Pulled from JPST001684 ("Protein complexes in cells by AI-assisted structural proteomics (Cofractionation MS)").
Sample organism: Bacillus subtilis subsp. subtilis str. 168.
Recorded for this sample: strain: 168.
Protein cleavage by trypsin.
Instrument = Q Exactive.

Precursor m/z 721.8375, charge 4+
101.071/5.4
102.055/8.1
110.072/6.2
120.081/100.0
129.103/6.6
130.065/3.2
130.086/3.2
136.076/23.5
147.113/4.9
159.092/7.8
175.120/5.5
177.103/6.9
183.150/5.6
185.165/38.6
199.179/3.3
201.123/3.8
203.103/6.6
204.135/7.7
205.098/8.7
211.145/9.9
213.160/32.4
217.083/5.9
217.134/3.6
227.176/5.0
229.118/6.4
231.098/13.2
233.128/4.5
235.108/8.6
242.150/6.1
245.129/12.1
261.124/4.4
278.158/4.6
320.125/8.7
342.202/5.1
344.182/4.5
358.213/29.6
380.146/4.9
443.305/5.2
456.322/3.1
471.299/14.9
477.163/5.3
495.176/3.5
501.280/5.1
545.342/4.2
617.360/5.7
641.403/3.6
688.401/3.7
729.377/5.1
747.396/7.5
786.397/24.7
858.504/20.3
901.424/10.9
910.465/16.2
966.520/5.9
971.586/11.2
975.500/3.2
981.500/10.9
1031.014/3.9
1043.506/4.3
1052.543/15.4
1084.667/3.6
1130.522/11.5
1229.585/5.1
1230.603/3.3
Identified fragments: 147.113 = y1 | 545.342 = y4 | 747.396 = y6 | 910.465 = y7 | 981.500 = y8 | 1052.543 = y9 | 1031.014 = y18++ | 205.098 = b2 | 320.125 = b3 | 129.103 = y1-H2O | 130.086 = y1-NH3 | 177.103 = a2 | 495.176 = int(YSDE) | 101.071 = immonium Q | 102.055 = immonium E | 110.072 = immonium H | 120.081 = immonium F | 136.076 = immonium Y
Possible sequences:
1) FGDFDEIGHDVTEELQAAYSDERLK, 90%
Modifications: none
Formula: C126H186N32O46
Error: +0.3 ppm
Bond coverage: 9 of 24
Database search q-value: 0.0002
Protein match: Uncharacterized protein YpgR (ypgR, P54169)
Position in protein: 162-186
Organism: Bacillus subtilis
Precursor neutral mass: 2883.321 Da
Residues whose order the peaks leave open: F1-G2, F4-I7, G8-Q16, S20-D21, E22-L24